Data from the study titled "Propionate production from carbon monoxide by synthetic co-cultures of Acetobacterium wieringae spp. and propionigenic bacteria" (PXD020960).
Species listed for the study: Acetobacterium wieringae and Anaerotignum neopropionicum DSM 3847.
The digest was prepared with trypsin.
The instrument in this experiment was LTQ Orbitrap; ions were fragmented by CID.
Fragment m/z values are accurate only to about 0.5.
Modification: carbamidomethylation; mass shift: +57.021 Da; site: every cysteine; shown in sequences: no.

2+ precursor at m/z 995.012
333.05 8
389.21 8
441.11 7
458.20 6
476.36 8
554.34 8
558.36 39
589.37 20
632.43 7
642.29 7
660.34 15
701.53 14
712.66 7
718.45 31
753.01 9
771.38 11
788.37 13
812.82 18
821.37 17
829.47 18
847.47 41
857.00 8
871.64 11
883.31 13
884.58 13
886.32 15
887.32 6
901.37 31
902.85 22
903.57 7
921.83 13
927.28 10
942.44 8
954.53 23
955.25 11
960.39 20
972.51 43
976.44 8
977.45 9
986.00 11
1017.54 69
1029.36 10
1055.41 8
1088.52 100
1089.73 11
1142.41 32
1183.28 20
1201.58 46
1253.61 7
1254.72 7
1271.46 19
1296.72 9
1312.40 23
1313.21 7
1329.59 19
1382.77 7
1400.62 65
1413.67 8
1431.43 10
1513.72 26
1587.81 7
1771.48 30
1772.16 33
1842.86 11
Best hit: SPYQIAQLAGIECPKDAK
Reliability: almost certain, 99%
Matched intensity: 73%
Backbone bonds with an ion: 15 of 17
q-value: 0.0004
Protein: Aldehyde-alcohol dehydrogenase (adhE, A0A136WFY6)
Location: 315-332
Taxon: Anaerotignum neopropionicum
Order not fixed by the main ion series: S1-P2, P14-K15
Labelled peaks:
333.05 8 y3
389.21 8 ?
441.11 7 ?
458.20 6 b4-H2O
476.36 8 b4
554.34 8 ?
558.36 39 y5
589.37 20 b5
632.43 7 a6
642.29 7 b6-H2O
660.34 15 b6
701.53 14 ?
712.66 7 ?
718.45 31 y6
753.01 9 ?
771.38 11 b7-NH3
788.37 13 b7
812.82 18 ?
821.37 17 y15^2+
829.47 18 ?
847.47 41 y7
857.00 8 ?
871.64 11 ?
883.31 13 b8-H2O
884.58 13 b8-NH3
886.32 15 b16^2+
887.32 6 ?
901.37 31 b8
902.85 22 y16^2+
903.57 7 ?
921.83 13 b17^2+
927.28 10 ?
942.44 8 ?
954.53 23 b9-H2O
955.25 11 ?
960.39 20 y8
972.51 43 b9
976.44 8 ?
977.45 9 ?
986.00 11 precursor-H2O^2+
1017.54 69 y9
1029.36 10 b10
1055.41 8 ?
1088.52 100 y10
1089.73 11 ?
1142.41 32 b11
1183.28 20 ?
1201.58 46 y11
1253.61 7 b12-H2O
1254.72 7 ?
1271.46 19 b12
1296.72 9 ?
1312.40 23 ?
1313.21 7 ?
1329.59 19 y12
1382.77 7 y13-H2O
1400.62 65 y13
1413.67 8 b13-H2O
1431.43 10 b13
1513.72 26 y14
1587.81 7 ?
1771.48 30 ?
1772.16 33 ?
1842.86 11 b17